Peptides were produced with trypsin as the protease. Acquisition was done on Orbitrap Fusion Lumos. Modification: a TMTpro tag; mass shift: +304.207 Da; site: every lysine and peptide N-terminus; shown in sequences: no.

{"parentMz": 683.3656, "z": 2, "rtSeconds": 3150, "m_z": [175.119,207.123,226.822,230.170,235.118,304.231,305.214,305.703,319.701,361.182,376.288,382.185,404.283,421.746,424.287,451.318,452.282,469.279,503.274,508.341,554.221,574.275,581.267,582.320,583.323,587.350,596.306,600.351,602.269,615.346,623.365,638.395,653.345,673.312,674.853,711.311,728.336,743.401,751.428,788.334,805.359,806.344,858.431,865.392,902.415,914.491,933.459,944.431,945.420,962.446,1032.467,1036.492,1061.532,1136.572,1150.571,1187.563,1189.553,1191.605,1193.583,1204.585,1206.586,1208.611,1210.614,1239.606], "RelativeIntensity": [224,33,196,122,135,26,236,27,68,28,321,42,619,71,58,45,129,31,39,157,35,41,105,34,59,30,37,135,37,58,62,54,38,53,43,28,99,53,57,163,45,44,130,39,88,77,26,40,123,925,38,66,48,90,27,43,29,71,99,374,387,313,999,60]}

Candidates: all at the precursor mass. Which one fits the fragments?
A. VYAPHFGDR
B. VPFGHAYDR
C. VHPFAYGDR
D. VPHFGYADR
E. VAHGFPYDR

D, sequence VPHFGYADR. Matched b and y ions stand at 7 for A, 7 for B, 8 for C, 12 for D and 5 for E.

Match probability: 0.99
Labelled peaks: y1 = 175.119; y3 = 361.182; y5 = 581.267; y6 = 728.336; y7 = 865.392; y8 = 962.446; b1 = 404.283; b3 = 638.395; b5(2+) = 421.746; b6(2+) = 503.274; b8 = 1191.605; b8(2+) = 596.306; y6-NH3 = 711.311; y8-H2O = 944.431; y8-NH3 = 945.420; a1 = 376.288; prec-NH3(2+) = 674.853; int(PHF) = 382.185; int(PHFGY) = 602.269; int(PHFGYA) = 673.312; cleaved tag = 305.214